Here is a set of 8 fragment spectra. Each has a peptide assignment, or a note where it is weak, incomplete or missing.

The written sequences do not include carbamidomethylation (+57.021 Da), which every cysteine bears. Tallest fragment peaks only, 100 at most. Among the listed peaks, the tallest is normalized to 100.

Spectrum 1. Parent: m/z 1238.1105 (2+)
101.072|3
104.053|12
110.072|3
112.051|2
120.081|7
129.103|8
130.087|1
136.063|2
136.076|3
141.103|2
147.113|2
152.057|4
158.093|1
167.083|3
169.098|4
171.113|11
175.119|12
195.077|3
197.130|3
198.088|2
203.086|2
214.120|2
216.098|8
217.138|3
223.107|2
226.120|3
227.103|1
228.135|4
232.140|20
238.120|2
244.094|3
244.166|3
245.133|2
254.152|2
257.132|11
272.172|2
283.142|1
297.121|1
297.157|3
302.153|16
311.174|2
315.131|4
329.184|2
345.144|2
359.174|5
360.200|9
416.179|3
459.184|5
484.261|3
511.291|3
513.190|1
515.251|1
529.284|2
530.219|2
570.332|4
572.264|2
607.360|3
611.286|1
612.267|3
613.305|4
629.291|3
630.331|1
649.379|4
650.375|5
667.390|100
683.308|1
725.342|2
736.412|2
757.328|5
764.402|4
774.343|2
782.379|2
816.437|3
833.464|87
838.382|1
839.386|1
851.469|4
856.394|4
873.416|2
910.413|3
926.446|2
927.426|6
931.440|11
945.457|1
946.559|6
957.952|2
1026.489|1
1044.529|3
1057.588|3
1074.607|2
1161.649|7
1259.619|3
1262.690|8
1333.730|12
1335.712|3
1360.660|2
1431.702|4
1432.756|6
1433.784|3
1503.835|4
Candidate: VAMLNTNEAVATSQLPS(+79.97)PPLQGR as its M+1 isotope
Chance of being right: 99%
Alternative assignments: n/a
Modified residues: phosphorylation on S17 | Elemental formula: C102H173N30O37PS | Monoisotopic mass: 2473.2036 Da | Bonds covered: 15 of 22
Ion assignments: y6 667.39, y8-98 833.46, y2 232.14, b3 302.15, y13-98 1333.73, y1 175.12, imm(M) 104.05, y8 931.44, b2 171.11, y3 360.20, y12-98 1262.69, int(NT) 216.10, y11-98 1161.65, y9-98 946.56, b9-17 927.43, int(MLN) 359.17, int(NTNE) 459.18, b8-17 856.39, int(LN) 228.14, y5 570.33, int(NEA) 315.13, b6-17 613.31, y13 1431.70, y15-98 1503.84, int(ML-28) 217.14, imm(Q) 101.07, y9 1044.53, y11 1259.62, int(TNEA) 416.18, int(NE) 244.09, b9-18 926.45, b8 873.42, int(LNT) 329.18, int(LNT-18) 311.17, y7-98 736.41, b5 529.28, int(ML) 245.13, int(AM) 203.09, int(NT-18) 198.09, y10-98 1074.61, y12 1360.66, int(TNE) 345.14, y1-17 158.09, b6 630.33, b10-17 1026.49, int(NEA-18) 297.12

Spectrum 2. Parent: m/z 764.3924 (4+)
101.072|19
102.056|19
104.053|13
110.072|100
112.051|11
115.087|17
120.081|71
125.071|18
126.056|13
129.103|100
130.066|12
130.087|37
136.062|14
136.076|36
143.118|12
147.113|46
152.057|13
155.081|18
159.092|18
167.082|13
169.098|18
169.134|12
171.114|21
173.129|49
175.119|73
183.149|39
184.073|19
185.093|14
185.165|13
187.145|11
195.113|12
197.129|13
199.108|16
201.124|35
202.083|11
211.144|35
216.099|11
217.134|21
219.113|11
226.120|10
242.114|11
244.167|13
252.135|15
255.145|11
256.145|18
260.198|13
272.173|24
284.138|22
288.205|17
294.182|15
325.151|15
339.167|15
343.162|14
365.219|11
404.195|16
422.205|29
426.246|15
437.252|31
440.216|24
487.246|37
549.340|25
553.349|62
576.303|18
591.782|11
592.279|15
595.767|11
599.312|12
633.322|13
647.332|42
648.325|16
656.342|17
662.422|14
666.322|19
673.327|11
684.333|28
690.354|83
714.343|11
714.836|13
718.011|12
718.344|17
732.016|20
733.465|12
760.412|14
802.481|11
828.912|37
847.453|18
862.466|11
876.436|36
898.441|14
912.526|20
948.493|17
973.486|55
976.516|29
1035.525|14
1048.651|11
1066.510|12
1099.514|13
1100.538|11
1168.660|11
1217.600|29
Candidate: no confident match

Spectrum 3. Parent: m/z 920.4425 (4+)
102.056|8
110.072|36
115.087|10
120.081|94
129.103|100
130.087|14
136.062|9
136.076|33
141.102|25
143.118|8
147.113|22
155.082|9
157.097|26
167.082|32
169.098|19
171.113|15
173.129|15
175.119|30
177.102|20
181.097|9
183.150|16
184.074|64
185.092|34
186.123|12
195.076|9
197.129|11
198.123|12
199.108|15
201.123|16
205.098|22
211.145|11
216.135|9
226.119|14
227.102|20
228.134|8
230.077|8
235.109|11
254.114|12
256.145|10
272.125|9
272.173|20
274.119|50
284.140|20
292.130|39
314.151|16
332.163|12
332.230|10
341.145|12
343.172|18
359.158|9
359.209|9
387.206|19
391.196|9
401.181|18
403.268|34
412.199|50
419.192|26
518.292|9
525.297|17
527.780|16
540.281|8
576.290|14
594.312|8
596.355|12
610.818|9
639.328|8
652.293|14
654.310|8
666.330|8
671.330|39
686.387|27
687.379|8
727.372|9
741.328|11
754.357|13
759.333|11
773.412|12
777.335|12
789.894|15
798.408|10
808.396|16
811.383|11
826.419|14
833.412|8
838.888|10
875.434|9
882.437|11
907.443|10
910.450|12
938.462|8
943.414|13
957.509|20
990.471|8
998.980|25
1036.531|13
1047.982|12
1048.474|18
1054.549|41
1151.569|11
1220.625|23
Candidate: unassigned

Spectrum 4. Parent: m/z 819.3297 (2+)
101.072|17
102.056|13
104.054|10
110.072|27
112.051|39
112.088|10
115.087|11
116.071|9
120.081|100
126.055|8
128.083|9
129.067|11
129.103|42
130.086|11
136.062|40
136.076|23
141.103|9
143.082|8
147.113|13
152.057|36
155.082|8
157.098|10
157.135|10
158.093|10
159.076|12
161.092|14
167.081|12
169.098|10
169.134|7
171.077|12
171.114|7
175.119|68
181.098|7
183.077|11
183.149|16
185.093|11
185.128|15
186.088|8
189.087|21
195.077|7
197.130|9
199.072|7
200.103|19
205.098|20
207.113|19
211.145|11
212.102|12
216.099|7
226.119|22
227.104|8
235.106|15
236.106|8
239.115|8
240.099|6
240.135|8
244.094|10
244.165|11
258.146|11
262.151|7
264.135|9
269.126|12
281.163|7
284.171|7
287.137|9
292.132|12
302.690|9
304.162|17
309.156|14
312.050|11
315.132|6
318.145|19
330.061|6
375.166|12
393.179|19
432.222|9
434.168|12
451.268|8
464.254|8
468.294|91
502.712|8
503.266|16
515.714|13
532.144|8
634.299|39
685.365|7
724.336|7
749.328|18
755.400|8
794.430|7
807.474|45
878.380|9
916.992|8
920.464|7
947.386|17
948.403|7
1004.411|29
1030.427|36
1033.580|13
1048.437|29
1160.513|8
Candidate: TSFGVTS(+79.97)EDMAQER
Chance of being right: 90%
Alternative assignments: TSFGVT(+79.97)SEDMAQER (confidence 5%)
Modified residues: phosphorylation on S7 | Elemental formula: C63H101N18O29PS | Monoisotopic mass: 1636.6440 Da | Bonds covered: 9 of 13
Ion assignments (first sequence): imm(F) 120.08, y1 175.12, y5 634.30, y9-98 1048.44, b2 189.09, b4 393.18, b3-18 318.15, y6 749.33, y8-98 947.39, y2 304.16, imm(Q) 101.07, y4 503.27, a2 161.09, imm(E) 102.06, b4-18 375.17, b2-18 171.08, int(SFG) 292.13, int(GVT) 258.15, y1-17 158.09, imm(M) 104.05, imm(R-17) 112.09, y3 432.22, y7 878.38, y2-17 287.14, int(GVT-18) 240.14, y8-98 iso1 948.40

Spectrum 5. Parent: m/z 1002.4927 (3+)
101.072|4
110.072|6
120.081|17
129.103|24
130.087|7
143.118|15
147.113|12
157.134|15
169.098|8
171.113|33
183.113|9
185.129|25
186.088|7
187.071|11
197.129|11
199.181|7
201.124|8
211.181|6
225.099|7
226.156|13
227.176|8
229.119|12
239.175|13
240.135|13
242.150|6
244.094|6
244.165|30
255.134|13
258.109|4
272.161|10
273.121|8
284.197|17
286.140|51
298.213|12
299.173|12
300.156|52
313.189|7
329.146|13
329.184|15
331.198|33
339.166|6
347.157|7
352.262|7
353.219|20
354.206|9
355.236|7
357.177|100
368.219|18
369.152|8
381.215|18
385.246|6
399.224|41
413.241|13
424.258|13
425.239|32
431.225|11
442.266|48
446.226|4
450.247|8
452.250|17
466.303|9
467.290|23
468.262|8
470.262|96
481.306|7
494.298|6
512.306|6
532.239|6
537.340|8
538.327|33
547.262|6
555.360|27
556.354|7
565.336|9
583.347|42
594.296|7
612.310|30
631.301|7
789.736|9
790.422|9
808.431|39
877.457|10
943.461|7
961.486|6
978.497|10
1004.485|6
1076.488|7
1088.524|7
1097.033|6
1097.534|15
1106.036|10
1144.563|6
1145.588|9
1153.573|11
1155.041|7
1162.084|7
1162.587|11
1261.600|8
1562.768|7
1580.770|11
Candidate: none found

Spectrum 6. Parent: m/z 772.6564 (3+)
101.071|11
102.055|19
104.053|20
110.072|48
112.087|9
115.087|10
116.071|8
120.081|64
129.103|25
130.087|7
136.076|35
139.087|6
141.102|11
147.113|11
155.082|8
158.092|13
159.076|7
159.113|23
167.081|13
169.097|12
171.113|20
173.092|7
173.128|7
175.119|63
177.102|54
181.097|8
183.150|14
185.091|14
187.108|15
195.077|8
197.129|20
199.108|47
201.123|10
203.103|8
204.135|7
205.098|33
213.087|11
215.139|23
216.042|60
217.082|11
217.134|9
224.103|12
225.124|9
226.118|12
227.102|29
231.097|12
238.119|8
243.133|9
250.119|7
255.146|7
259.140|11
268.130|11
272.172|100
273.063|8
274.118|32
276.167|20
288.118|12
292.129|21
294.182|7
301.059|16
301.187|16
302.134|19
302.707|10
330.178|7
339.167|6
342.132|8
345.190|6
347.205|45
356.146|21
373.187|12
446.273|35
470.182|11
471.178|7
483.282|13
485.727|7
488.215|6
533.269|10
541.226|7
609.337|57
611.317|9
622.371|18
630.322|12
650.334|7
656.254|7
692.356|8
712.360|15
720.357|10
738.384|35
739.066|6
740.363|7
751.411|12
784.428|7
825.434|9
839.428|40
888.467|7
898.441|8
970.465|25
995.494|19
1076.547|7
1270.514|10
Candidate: GFS(+79.97)VDPEENAGYMTEYVATR
Chance of being right: 75%
Alternative assignments: GFSVDPEENAGY(+79.97)MTEYVATR (confidence 25%)
Ion assignments (first sequence): imm(F) 120.08, y1 175.12, y5 609.34, a2 177.10, y3 347.21, y7 839.43, imm(Y) 136.08, y4 446.27, y6 738.38, b2 205.10, b3-98 274.12, y8 970.47, int(AGY) 292.13, int(PEE) 356.15, imm(M) 104.05, y2 276.17, imm(E) 102.06, y1-17 158.09, b4-98 373.19, y2-17 259.14, imm(R-17) 112.09, int(DPE) 342.13, y3-17 330.18, int(PEENA) 541.23, int(DPEE) 471.18, b5-98 488.22

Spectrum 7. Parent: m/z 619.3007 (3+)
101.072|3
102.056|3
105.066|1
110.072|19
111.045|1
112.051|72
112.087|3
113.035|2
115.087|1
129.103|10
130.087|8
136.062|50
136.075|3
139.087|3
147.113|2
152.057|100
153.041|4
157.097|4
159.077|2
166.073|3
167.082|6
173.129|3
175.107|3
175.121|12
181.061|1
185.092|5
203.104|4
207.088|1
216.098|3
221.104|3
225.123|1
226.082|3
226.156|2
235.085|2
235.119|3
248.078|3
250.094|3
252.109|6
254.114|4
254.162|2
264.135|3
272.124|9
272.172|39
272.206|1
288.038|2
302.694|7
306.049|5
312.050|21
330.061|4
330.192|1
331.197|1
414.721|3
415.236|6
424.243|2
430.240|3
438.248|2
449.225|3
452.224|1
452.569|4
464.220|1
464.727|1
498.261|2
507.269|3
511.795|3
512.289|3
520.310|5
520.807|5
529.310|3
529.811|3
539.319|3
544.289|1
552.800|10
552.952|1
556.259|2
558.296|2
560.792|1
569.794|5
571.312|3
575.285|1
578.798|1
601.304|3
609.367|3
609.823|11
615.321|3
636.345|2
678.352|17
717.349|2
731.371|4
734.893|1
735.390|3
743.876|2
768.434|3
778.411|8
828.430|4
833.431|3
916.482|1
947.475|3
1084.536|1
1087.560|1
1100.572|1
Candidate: TTSIHNPQSRPTPS(+79.97)PR
Chance of being right: 90%
Alternative assignments: TTSIHNPQSRPT(+79.97)PSPR (confidence 5%)
Modified residues: phosphorylation on S14 | Elemental formula: C74H123N26O28P | Monoisotopic mass: 1854.8738 Da | Bonds covered: 3 of 15
Ion assignments (first sequence): y2 272.17, imm(H) 110.07, y12-98(2+) 678.35, y1 175.12, y11-98(2+) 609.82, b10-18(2+) 552.80, b3-18 272.12, y14-98(2+) 778.41, b2-18 185.09, b2 203.10, imm(R-17) 112.09, a2 175.11, imm(Q) 101.07, b11-18(2+) 601.30, y6-98 636.35, b14-98(2+) 743.88, y2-18 254.16, y4-98 438.25, int(SIHN) 452.22, y13-98(2+) 734.89

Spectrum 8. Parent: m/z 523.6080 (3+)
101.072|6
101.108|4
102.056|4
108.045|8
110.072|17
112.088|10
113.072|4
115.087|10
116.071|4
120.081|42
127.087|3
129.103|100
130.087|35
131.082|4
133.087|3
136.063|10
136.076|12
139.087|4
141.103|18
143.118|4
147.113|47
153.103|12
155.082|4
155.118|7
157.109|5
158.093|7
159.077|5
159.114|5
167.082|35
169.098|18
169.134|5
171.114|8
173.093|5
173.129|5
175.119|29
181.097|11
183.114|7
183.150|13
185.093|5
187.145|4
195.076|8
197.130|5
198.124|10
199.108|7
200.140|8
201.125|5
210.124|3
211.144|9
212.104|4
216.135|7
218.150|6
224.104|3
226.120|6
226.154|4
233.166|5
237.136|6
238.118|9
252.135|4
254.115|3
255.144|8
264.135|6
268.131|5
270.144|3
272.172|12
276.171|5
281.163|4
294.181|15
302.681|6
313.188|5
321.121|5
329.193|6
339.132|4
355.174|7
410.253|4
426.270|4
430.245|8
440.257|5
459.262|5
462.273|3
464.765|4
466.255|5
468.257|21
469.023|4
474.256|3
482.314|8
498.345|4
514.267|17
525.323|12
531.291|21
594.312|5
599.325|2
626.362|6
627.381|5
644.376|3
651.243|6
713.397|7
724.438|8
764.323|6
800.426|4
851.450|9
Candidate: unidentified

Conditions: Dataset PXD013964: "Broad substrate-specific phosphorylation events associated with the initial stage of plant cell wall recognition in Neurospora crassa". The analysed material came from Neurospora crassa. Instrument | Q Exactive.